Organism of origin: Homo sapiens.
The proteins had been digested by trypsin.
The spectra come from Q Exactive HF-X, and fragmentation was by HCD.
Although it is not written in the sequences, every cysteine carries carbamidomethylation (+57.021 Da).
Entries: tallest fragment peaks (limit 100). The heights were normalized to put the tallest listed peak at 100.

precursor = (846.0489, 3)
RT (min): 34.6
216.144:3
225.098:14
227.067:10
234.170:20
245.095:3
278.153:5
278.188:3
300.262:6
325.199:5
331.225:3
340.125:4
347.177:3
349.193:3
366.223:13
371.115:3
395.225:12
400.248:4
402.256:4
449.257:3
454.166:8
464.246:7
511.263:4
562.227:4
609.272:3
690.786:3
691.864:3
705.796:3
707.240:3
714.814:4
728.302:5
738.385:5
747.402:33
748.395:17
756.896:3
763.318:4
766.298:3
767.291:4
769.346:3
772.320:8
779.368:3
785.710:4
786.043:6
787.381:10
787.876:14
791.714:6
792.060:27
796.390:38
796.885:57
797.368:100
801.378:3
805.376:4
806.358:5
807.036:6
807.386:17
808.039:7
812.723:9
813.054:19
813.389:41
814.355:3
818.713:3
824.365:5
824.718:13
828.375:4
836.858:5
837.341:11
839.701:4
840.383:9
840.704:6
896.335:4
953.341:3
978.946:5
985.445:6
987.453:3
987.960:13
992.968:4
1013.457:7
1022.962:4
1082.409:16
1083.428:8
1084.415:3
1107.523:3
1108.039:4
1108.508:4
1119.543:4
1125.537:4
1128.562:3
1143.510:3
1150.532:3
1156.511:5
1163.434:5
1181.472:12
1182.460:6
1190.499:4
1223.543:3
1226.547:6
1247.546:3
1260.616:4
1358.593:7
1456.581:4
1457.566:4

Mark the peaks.
395.23 → y3
562.23 → y4
1108.51 → y9
1223.54 → y10
1156.51 → y20++
225.10 → b2
340.13 → b3
454.17 → b4
767.29 → b7
896.34 → b8
953.34 → b9
1082.41 → b10
1181.47 → b11
714.81 → b13++
772.32 → b14++
987.96 → b18++
331.23 → y3-CH4SO
464.25 → y4-H3PO4
805.38 → y6-H2O
806.36 → y6-NH3
1107.52 → y20-H3PO4++
705.80 → b13-H2O++
763.32 → b14-H2O++
978.95 → b18-H2O++
813.39 → precursor-H3PO4+++
824.72 → precursor-CH4SO+++
840.38 → precursor-NH3+++

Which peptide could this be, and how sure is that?
HSDNPSEEGEVK[Label:2H(4)]DDGLEK[Label:2H(4)]S[Phospho]PM[Oxidation]K[Label:2H(4)], 99%

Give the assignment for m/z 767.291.
Peak at m/z 767.291, assigned b7: the first 7 residues (HSDNPSE), charge 1+.

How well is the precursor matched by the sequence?
The calculated m/z comes out at 846.0481, for an error of +0.9 ppm.

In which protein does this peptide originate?
Chromodomain-helicase-DNA-binding protein 2 (CHD2, O14647), residues 1368 to 1389.

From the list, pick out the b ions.
b2, b3, b4, b7, b8, b9, b10, b11, b13, b14 and b18.